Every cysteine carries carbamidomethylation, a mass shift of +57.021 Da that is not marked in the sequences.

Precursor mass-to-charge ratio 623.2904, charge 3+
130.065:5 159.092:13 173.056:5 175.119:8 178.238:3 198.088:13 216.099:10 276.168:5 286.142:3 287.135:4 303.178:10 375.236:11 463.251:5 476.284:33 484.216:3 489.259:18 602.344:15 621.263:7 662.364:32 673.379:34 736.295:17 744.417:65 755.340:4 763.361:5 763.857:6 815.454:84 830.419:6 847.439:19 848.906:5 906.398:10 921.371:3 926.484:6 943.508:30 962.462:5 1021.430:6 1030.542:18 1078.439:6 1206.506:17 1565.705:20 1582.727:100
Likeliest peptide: DGLGYREDN(+0.98)GQWTVTR, probability 0.99
Mods: deamidation on N9; Intensity explained: 46%; Cleavages seen: 11 of 15; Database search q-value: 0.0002; Residues whose order the peaks leave open: D1-G2, Y5-D8
Ions assigned: y1 175.119, y2 276.168, y3 375.236, y4 476.284, y5 662.364, y7 847.439, y8 962.462, y12^2+ 763.361, y13 1582.727, b2 173.056, b3 286.142, b8 906.398, b9 1021.430, b10 1078.439, b11 1206.506, y7-NH3 830.419, y13-NH3 1565.705, immonium W 159.092, y12^2+ isotope 763.857

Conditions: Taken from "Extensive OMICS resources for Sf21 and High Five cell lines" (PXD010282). The study's record names Spodoptera frugiperda and Trichoplusia ni. Recorded for this sample: strain: High Five; material: cells; extract: tryptic peptides, high pH reversed-phase prefractionated; method: MaxQuant Andromeda peak list, HCD FTMS. Protein cleavage by trypsin. These are deconvoluted peaks, so an ion of higher charge, the precursor included, can appear at its 1+ m/z.